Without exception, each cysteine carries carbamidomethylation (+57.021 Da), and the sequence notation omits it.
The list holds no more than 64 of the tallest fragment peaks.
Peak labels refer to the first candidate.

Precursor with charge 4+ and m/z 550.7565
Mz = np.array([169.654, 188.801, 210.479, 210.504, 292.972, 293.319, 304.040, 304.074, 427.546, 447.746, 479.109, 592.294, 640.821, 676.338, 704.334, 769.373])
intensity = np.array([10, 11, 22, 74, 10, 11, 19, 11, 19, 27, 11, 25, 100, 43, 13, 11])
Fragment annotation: y11+++ 427.546; y7++ 447.746; y10++ 592.294; y11++ 640.821; y12++ 676.338
Putative peptide: GGM(+15.99)GSGAESVAPSSDSRPEHLR - 60%

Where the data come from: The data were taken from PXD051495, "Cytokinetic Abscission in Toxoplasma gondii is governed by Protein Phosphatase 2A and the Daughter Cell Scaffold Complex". The specimen is from Toxoplasma gondii. Digestion of the proteins employed trypsin. Spectra from Q Exactive HF.